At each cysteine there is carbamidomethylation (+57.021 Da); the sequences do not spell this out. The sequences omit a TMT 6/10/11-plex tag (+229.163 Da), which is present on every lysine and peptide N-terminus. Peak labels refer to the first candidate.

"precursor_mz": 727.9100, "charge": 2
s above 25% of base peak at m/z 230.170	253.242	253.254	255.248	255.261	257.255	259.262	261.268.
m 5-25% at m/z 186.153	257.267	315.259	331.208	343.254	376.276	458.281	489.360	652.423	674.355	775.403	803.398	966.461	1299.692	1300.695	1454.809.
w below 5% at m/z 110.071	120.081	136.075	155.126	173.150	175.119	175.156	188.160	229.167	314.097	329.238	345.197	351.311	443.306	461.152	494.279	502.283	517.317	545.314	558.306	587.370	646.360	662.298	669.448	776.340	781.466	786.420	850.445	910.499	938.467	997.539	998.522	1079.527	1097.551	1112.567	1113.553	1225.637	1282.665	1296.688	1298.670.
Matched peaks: 136.075 is imm(Y); 230.170 is cleaved tag; 315.259 is a1; 343.254 is b1; 376.276 is y1; 458.281 is b2; 489.360 is y2; 517.317 is a3; 545.314 is b3; 646.360 is a4; 652.423 is y3; 674.355 is b4; 775.403 is a5; 781.466 is y4; 803.398 is b5; 938.467 is a6; 966.461 is b6; 997.539 is y6; 1112.567 is y7; 1454.809 is precursor
Interpretation: IDSEEYLK
Chance of being right: 0.99
Other candidates: none
Modified residues: only the fixed ones
Molecular formula: C60[13C]8H109N11[15N]2O21
Share of listed intensity explained: 31%
Species: Mytilus galloprovincialis
Neutral mass: 1453.805 Da

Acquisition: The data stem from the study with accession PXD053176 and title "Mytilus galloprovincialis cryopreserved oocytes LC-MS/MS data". Biological source: Mytilus galloprovincialis. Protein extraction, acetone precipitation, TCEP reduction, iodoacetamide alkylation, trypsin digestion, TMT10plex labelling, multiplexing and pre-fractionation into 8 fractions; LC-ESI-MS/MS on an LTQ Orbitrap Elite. Digestion of the proteins employed trypsin. Measured on LTQ Orbitrap Elite.